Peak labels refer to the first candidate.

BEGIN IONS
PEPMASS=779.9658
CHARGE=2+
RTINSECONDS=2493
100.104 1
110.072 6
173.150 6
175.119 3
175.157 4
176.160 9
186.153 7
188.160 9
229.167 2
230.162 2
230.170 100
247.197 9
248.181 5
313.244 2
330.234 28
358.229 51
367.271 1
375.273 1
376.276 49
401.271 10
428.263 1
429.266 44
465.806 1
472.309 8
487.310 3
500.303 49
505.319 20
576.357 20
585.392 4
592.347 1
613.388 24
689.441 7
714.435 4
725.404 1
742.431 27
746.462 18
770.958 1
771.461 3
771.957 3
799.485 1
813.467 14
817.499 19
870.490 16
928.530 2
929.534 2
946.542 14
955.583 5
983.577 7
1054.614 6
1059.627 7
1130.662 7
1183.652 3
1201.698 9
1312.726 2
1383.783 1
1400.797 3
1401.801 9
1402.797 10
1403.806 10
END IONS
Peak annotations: 230.170 cleaved tag; 330.234 a(1); 358.229 b(1); 376.276 y(1); 401.271 a(2); 429.266 b(2); 472.309 a(3); 487.310 y(2)-H2O; 500.303 b(3); 505.319 y(2); 576.357 y(3); 585.392 a(4); 592.347 y(10)-H2O^2+; 613.388 b(4); 689.441 y(4); 714.435 a(5); 725.404 b(5)-NH3; 742.431 b(5); 746.462 y(5); 770.958 prec-H2O^2+; 799.485 y(6)-H2O; 813.467 b(6); 817.499 y(6); 870.490 b(7); 928.530 y(7)-H2O; 929.534 y(7)-H2O 13C; 946.542 y(7); 955.583 a(8); 983.577 b(8); 1054.614 b(9); 1059.627 y(8); 1130.662 y(9); 1183.652 b(10); 1201.698 y(10)
Assignment: [TMT6plex]-QAALEAGLAEK[TMT6plex]
Match probability: 99%
PTMs: a TMT 6/10/11-plex tag on the N-terminus and a TMT 6/10/11-plex tag on K11; Theoretical neutral mass: 1557.9132 Da; Matched intensity: 84%; Cleavages seen: 10 of 10; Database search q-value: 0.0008; Protein match: Valine--tRNA ligase, mitochondrial (Vars2, Q3U2A8); Observed mass: 1557.917 Da; Order not shown by the fragments: none

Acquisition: In terms of species, the sample is from Mus musculus. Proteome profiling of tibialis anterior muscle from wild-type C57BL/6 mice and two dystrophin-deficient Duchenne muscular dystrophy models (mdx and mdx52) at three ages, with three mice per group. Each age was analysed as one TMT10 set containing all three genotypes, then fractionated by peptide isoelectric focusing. Digestion: trypsin. Instrument: Q Exactive; fragmentation: HCD.